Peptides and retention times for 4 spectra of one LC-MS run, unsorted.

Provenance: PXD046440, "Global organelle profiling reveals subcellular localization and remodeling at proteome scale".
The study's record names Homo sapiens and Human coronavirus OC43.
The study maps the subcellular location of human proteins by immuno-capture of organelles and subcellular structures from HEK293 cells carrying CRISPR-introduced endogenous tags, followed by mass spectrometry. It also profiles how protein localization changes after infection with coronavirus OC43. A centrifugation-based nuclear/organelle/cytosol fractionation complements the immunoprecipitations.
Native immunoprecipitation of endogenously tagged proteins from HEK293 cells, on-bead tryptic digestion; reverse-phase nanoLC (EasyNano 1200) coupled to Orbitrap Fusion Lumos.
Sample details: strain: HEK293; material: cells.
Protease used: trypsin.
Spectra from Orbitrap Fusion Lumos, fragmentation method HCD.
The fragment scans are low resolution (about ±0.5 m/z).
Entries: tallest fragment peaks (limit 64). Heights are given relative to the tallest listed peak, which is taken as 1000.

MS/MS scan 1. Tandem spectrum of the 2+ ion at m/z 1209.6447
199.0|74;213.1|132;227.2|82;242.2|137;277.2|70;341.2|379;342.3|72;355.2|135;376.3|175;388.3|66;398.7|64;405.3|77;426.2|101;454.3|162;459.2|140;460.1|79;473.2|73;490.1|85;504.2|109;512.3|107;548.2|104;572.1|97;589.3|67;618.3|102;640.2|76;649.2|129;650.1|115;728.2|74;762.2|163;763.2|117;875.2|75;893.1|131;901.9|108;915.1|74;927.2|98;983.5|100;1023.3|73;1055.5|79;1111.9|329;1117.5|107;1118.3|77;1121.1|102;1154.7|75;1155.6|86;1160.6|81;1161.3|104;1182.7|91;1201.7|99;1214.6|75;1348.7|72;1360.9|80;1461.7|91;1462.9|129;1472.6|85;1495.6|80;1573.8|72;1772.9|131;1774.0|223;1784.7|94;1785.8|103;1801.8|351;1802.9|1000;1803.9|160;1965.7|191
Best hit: VLQLYPENSEQLELITTQATK
Estimated probability: 0.99
Annotation:
  213.1 b2
  341.2 b3
  426.2 a4
  454.3 b4
  548.2 y5
  589.3 a5
  649.2 y6
  762.2 y7
  875.2 y8
  901.9 y16^2+
  1117.5 y10
  1118.3 y10 iso1
  1155.6 b10-H2O
  1461.7 y13
  1784.7 y16-NH3
  1785.8 y16-NH3 iso1
  1801.8 y16
Retention time: 57.5 min

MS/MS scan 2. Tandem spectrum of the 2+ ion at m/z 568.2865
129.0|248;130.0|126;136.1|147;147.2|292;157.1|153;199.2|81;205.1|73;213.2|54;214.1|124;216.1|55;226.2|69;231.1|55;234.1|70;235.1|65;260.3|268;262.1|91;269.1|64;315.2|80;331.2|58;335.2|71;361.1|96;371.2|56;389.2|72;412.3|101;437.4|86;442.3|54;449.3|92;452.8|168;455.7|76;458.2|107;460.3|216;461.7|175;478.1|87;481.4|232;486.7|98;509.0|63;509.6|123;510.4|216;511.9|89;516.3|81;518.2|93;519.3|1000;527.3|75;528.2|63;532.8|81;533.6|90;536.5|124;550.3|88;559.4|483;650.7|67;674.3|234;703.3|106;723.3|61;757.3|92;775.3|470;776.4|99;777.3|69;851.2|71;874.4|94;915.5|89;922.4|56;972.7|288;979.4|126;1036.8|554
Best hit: VGGM[Oxidation]TDVAEIK
Estimated probability: 0.99
Annotation:
  129.0 a2 or y1-H2O
  147.2 y1
  157.1 b2
  214.1 b3
  260.3 y2
  361.1 b4
  371.2 y3-H2O
  389.2 y3
  442.3 y4-H2O
  460.3 y4
  461.7 y8^2+
  674.3 y6
  775.3 y7
  776.4 y7 iso1
  922.4 y8
  979.4 y9
  1036.8 y10
Retention time: 19.6 min

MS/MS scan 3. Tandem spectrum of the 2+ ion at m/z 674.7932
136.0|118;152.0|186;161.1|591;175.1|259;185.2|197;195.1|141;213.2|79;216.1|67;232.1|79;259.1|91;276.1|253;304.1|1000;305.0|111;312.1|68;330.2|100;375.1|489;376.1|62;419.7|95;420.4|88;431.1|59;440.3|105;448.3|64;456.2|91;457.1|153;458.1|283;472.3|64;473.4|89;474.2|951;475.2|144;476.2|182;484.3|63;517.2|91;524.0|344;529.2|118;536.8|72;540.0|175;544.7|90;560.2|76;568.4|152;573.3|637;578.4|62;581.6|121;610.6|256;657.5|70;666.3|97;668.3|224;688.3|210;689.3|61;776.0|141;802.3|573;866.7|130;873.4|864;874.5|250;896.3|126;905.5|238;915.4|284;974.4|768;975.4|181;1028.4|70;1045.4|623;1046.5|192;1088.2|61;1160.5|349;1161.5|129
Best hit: [Carbamidomethyl]-MDATANDVPSDR
Estimated probability: 0.85
Annotation:
  161.1 a1
  175.1 y1
  276.1 a2
  304.1 b2
  375.1 b3
  376.1 b3 iso1
  456.2 y4-H2O
  457.1 y4-NH3
  458.1 b4-H2O
  474.2 y4
  475.2 y4 iso1
  476.2 b4
  529.2 b5-H2O
  573.3 y5
  688.3 y6
  689.3 y6 iso1
  802.3 y7
  873.4 y8
  874.5 y8 iso1
  974.4 y9
  975.4 y9 iso1
  1028.4 y10-NH3
  1045.4 y10
  1046.5 y10 iso1
  1160.5 y11
  1161.5 y11 iso1
Retention time: 18.9 min

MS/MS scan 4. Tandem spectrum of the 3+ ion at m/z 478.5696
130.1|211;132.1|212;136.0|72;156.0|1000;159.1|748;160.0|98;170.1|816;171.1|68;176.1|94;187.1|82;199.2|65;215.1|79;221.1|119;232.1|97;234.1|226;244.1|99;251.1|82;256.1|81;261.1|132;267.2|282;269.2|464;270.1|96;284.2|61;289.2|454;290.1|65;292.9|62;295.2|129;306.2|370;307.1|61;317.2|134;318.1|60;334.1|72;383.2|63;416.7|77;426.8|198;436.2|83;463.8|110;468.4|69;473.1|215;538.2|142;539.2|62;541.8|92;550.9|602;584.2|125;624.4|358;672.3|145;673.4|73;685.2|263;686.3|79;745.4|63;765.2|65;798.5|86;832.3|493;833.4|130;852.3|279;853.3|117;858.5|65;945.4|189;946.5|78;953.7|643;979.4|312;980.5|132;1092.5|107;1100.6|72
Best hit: WFFTSARPGDLH
Estimated probability: 0.99
Annotation:
  156.0 y1
  159.1 Imm-W
  221.1 y4^2+
  251.1 y2-H2O
  256.1 y7^3+
  269.2 y2
  306.2 a2
  334.1 b2
  383.2 y7^2+
  416.7 y11^3+
  426.8 y8^2+
  468.4 y9-H2O^2+
  538.2 y5
  539.2 y5 iso1
  541.8 y10-H2O^2+
  550.9 y10^2+
  624.4 y11^2+
  765.2 y7
  852.3 y8
  853.3 y8 iso1
  953.7 y9
  1100.6 y10
Retention time: 41.2 min